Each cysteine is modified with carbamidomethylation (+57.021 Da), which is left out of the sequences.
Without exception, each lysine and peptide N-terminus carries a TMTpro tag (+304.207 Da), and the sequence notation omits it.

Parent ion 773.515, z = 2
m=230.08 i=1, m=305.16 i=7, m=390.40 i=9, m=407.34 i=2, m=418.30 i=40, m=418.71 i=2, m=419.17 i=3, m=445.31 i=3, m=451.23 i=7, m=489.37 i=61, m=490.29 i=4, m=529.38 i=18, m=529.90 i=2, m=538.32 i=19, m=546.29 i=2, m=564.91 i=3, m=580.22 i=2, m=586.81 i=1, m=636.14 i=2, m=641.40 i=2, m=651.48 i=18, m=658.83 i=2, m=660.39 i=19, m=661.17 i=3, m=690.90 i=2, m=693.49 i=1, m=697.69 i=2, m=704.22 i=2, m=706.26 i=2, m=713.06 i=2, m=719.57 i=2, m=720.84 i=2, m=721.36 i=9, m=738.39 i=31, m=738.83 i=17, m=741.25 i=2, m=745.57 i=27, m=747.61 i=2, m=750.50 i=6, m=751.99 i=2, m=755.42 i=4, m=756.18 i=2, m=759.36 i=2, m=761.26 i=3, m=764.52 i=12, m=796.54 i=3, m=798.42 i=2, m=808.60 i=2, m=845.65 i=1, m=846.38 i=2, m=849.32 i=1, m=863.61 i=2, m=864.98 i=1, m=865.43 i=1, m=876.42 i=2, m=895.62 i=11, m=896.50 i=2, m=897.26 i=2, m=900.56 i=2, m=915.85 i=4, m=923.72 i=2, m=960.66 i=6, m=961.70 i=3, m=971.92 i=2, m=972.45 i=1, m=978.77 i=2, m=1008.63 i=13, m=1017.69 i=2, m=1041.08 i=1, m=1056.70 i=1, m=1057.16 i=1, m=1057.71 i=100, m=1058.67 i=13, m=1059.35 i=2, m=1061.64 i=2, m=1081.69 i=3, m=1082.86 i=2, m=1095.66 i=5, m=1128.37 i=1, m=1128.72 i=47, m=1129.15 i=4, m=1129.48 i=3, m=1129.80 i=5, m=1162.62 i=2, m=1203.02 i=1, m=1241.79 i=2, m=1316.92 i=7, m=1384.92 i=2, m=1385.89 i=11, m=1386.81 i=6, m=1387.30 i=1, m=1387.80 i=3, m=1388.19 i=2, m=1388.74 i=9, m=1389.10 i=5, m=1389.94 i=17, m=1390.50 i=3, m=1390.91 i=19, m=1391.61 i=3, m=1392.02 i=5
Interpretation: IAPPLVISK
How sure: 99%
Modifications: only the fixed ones | Explained intensity: 56% | Bonds covered: 8 of 8 | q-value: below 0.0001 | Measured neutral mass: 1545.015 Da | Stretches of unproven order: none
What each peak is: 1057.71 y7; 489.37 b2; 1128.72 y8; 418.30 b1; 538.32 y2; 529.38 y7²⁺; 651.48 y3; 1008.63 b7; 1058.67 y7 iso1; 764.52 precursor-H2O²⁺; 895.62 b6; 390.40 a1; 451.23 y1; 960.66 y6; 750.50 y4; 1095.66 b8; 490.29 b2 iso1; 796.54 b5; 961.70 y6 iso1; 564.91 y8²⁺; 863.61 y5; 896.50 b6 iso1

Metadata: The sample was prepared from Streptomyces formicae. Conditions of this sample: material: whole-cell biomass; medium: SFM agar; time: 5 days growth. The proteins had been digested by trypsin. Spectra were acquired by CID fragmentation; the instrument was Orbitrap Eclipse. Fragment m/z values are accurate only to about 0.5.